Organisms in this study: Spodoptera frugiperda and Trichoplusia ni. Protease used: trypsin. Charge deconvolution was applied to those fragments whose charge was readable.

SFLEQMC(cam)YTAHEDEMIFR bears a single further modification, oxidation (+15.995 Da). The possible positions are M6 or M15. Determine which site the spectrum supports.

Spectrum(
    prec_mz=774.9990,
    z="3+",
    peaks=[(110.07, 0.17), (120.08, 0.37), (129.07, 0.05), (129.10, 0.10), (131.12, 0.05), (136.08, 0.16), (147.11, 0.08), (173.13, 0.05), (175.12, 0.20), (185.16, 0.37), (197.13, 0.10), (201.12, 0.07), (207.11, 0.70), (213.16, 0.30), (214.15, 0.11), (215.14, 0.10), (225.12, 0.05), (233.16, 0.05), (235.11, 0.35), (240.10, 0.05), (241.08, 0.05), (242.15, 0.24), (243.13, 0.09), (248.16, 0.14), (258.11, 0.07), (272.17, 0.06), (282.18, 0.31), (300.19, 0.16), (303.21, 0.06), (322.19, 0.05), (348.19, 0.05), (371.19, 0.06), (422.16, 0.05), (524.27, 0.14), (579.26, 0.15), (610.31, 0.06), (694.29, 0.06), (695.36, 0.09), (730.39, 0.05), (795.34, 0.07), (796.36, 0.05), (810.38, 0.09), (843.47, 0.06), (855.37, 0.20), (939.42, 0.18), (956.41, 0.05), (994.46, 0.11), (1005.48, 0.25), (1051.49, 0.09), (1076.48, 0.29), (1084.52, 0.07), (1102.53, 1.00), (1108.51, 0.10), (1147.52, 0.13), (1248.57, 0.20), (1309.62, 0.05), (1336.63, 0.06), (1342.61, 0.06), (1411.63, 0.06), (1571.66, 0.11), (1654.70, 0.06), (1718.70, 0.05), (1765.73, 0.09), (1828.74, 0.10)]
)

When tested against y7 at 939.42, y8 at 1076.48 and y10 at 1248.57, the placement at M6 holds and the placement at M15 does not. Answer: M6 (SFLEQM(ox)C(cam)YTAHEDEMIFR).

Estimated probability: 99%
Assignments: y1 at 175.12, y2 at 322.19, y6 at 810.38, y7 at 939.42, y8 at 1076.48, y9 at 1147.52, y10 at 1248.57, y11 at 1411.63, y12 at 1571.66, y13 at 1718.70, b2 at 235.11, b3 at 348.19, y13-CH4SO at 1654.70, y14-H2O at 1828.74, a2 at 207.11, LEQ internal at 371.19, immonium H at 110.07, immonium F at 120.08, immonium Y at 136.08